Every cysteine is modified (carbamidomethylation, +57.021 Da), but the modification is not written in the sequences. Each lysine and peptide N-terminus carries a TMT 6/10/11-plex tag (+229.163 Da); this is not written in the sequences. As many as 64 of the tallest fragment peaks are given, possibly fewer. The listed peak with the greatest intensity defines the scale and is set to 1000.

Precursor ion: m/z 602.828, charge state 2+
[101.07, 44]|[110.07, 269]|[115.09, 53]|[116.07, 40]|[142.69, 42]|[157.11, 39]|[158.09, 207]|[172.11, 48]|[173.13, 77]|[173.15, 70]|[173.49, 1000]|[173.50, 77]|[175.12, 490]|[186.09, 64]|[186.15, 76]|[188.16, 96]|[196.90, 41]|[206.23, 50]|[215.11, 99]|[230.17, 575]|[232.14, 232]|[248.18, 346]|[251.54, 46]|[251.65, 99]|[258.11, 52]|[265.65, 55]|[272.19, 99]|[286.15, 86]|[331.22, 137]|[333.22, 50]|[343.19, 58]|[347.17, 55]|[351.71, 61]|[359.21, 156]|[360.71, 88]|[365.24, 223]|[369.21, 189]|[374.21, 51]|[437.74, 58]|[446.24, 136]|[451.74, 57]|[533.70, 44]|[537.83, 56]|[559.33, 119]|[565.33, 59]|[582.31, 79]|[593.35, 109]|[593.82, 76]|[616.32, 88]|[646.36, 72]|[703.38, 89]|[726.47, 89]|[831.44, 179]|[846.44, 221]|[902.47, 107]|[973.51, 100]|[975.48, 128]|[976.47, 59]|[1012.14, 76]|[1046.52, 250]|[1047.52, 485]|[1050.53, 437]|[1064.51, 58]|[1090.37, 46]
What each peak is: 101.07 = Imm-Q | 157.11 = y1-H2O | 158.09 = y1-NH3 | 175.12 = y1 | 215.11 = y2-NH3 | 230.17 = tag ion | 232.14 = y2 | 286.15 = y3-NH3 | 331.22 = a1 | 359.21 = b1 | 374.21 = y4 | 446.24 = b2 | 559.33 = b3 | 593.82 = p-H2O 2+ | 646.36 = b4 | 703.38 = b5 | 831.44 = b6 | 846.44 = y9 | 902.47 = b7 | 973.51 = b8
Match: ESLSGQAAGR [almost certain]
Modified residues: only the fixed ones; Molecular formula: C46[13C]4H86N15[15N]O18; Share of listed intensity explained: 36%; Bond coverage: 9 of 9; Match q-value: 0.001; Neutral mass: 1203.641 Da

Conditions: The sample was prepared from Sus scrofa domesticus. The sample: strain: Large White; material: myocardial tissue. Digestion of the proteins employed trypsin. These are HCD spectra acquired on Orbitrap Fusion.